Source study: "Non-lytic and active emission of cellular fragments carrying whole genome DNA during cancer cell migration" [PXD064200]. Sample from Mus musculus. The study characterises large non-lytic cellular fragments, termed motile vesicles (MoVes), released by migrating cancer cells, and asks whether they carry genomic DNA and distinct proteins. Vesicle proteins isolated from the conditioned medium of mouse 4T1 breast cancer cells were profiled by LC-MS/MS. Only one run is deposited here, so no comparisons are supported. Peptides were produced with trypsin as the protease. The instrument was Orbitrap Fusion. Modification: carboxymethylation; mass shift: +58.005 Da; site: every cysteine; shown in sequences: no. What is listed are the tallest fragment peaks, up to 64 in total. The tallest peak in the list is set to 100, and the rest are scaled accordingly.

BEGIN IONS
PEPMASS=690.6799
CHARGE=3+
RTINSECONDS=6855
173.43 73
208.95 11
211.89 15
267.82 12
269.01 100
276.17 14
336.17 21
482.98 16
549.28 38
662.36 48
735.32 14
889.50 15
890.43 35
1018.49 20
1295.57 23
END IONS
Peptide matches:
1) [Formyl]-HAVVNLINYQDDAELATR (prob. 0.40)
Neutral mass: 2069.018 Da
Explained peaks:
  276.17 y2
  890.43 y8
  1018.49 y9
  1295.57 y11
  336.17 b3
  549.28 b5
  662.36 b6
  889.50 b8